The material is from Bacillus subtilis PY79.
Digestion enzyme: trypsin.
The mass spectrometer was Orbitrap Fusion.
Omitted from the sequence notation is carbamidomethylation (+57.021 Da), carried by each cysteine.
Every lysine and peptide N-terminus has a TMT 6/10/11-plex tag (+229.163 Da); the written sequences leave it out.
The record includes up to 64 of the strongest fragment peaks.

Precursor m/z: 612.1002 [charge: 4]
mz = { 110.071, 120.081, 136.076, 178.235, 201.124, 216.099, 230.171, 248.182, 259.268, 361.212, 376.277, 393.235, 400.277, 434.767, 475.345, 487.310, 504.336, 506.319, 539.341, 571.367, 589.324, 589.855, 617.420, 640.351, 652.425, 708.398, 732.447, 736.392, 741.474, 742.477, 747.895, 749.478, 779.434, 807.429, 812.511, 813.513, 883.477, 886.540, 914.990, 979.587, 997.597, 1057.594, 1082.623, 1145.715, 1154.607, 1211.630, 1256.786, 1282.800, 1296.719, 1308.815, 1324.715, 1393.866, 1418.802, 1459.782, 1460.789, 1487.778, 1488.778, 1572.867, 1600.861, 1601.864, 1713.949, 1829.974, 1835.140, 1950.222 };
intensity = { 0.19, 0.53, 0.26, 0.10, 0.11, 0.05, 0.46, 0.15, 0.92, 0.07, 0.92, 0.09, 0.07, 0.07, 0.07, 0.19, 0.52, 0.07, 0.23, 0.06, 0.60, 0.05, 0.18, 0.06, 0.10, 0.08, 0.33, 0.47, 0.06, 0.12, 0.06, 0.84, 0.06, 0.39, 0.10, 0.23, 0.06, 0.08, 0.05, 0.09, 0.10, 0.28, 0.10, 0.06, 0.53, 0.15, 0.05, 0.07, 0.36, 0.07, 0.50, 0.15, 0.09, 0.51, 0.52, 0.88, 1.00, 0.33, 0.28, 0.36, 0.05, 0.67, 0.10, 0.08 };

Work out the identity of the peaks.
y1 +K (376.277), y2 +Q (504.336), y3 +L (617.420), y4 +D (732.447), b1 +Y (393.235), b2 +I (506.319), b5 +FTE (883.477), b7 +RN[+0.9840] (1154.607), b8 +G (1211.630), b9 +I (1324.715), b10 +Y (1487.778), b11 +I (1600.861), b12 +I (1713.949), b13++ +D (914.990), y2-NH3 (487.310), a9 (1296.719), a10 (1459.782), a11 (1572.867), immonium F (120.081), immonium Y (136.076), tag ion (230.171), a10 M+1 (1460.789), b10 M+1 (1488.778), b11 M+1 (1601.864)

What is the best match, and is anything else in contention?
YIFTERN[+0.9840]GIYIIDLQK
Probability: 98%